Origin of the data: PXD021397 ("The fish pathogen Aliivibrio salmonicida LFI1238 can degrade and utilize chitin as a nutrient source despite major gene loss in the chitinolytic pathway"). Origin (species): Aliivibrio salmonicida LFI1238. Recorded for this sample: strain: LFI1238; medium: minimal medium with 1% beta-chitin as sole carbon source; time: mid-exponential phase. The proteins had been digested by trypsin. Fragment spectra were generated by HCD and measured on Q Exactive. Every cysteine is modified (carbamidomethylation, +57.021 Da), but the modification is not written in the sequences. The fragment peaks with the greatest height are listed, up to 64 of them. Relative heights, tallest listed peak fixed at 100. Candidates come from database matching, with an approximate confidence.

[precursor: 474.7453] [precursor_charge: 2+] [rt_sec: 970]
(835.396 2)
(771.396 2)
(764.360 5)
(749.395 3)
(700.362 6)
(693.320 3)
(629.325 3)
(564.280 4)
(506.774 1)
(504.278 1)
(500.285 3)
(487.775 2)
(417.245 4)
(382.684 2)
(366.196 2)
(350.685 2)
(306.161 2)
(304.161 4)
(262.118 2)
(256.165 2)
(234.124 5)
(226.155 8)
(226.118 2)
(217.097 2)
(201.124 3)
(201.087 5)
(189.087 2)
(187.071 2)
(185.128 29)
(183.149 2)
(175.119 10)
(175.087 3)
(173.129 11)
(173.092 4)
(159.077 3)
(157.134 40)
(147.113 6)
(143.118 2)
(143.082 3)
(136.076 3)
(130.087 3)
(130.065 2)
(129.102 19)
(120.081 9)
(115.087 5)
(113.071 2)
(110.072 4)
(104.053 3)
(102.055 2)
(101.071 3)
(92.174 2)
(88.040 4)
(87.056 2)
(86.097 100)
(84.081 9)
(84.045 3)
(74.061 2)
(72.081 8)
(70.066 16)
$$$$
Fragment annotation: y1 (175.119), y2 (304.161), y3 (417.245), y4 (564.280), y5 (693.320), y6 (764.360), y6^2 (382.684), y7 (835.396), b2 (185.128), b3 (256.165), y4-64 (500.285), y5-64 (629.325), y6-64 (700.362), y6-64^2 (350.685), y7-64 (771.396), a2 (157.134), AA-28 internal (115.087), AA internal (143.082), AE-28 internal (173.092), AE internal (201.087), imm(E-18) (84.045), imm(L/I) (86.097), imm(E) (102.055), imm(M) (104.053)
Top hit: LAAEM(ox)LER
ID confidence: firm, 99%
Molecular formula: C39H69N11O14S; Precursor error: +1.5 ppm; Intensity explained: 62%; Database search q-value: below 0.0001; Protein's organism: Aliivibrio salmonicida; Residues whose order the peaks leave open: none